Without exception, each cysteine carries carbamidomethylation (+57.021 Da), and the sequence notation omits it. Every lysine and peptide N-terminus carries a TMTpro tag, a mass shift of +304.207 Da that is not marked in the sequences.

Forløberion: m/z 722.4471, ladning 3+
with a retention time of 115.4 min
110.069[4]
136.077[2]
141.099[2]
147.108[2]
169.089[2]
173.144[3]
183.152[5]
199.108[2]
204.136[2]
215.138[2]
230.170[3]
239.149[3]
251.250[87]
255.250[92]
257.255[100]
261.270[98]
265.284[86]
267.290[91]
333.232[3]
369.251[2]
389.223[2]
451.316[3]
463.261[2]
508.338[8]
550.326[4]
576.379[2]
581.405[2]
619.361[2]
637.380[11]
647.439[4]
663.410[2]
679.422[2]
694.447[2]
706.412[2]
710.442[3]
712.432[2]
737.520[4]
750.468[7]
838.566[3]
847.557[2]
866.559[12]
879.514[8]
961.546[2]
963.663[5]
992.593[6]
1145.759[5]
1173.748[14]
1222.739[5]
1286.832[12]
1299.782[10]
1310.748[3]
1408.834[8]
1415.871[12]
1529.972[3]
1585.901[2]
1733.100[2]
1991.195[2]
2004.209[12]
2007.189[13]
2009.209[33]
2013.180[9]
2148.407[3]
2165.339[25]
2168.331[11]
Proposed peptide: KEPPLLELEGK
Confidence: 0.90
Modifications: only the fixed ones
Calculated mass: 2164.3289 Da
Precursor mass error: -4.3 ppm
Intensity explained: 16%
Backbone bonds with an ion: 8 of 10
Taxon: Cricetulus griseus
Precursor neutral mass: 2164.319 Da
Order not shown by the fragments: P3-L5
Marked peaks:
ion	m/z
y1	451.316
y2	508.338
y3	637.380
b1	737.520
y4	750.468
a2	838.566
b2	866.559
y5	879.514
y6	992.593
a5	1145.759
b5	1173.748
b6	1286.832
y9	1299.782
b7	1415.871
precursor	2165.339

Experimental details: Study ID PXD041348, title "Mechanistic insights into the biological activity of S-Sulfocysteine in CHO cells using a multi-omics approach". The origin of the sample is Cricetulus griseus. Sample conditions: run type: fraction series; strain: CHO-K1 GS; material: cells; extract: tryptic peptides, high pH reversed-phase fraction; fraction: fraction 3. The sample was digested using trypsin. The instrument in this experiment was timsTOF Pro.